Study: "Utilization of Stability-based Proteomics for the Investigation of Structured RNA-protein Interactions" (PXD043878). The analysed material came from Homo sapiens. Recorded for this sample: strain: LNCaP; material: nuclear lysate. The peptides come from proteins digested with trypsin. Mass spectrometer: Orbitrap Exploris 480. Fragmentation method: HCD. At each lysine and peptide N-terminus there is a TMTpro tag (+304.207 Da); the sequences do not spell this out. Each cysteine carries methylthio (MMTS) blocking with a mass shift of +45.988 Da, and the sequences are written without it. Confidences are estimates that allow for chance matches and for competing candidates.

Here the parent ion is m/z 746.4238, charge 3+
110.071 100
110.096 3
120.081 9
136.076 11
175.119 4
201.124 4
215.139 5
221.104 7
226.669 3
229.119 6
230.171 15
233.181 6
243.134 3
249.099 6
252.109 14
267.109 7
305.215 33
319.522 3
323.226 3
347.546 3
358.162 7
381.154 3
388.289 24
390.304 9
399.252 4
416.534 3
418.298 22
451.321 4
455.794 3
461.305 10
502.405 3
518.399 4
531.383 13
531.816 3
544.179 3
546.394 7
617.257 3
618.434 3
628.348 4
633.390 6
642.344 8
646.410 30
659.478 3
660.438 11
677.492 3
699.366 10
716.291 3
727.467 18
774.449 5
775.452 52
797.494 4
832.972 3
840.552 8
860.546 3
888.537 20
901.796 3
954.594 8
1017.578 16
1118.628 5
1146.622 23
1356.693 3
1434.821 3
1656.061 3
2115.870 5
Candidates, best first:
- ILDEIEEHNIKIY (99%)
Modified residues: only the fixed ones
Calculated monoisotopic mass: 2236.2600 Da
Intensity explained: 75%
Bonds covered: 10 of 12
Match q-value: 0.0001
Source protein: Septin-2 (SEPTIN2, Q15019)
Residues: 199-211
Taxon: Homo sapiens
Precursor neutral mass: 2236.250 Da
Residues whose order the peaks leave open: K11-Y13
Fragment assignments: 727.467 = y3 +KIY | 840.552 = y4 +I | 954.594 = y5 +N | 418.298 = b1 +I | 531.383 = b2 +L | 646.410 = b3 +D | 775.452 = b4 +E | 888.537 = b5 +I | 1017.578 = b6 +E | 1146.622 = b7 +E | 642.344 = b8^2+ +H | 699.366 = b9^2+ +N | 390.304 = a1 | 860.546 = a5 | 1118.628 = a7 | 201.124 = internal-LD-CO | 215.139 = internal-EI-CO | 229.119 = internal-LD | 243.134 = internal-EI | 249.099 = internal-EH-H2O | 252.109 = internal-HN | 267.109 = internal-EH | 358.162 = internal-LDE | 381.154 = internal-EHN | 518.399 = internal-IK-CO | 546.394 = internal-IK | 659.478 = internal-IKI | 660.438 = internal-NIK | 797.494 = internal-HNIK | 110.071 = immonium H | 136.076 = immonium Y | 305.215 = whole tag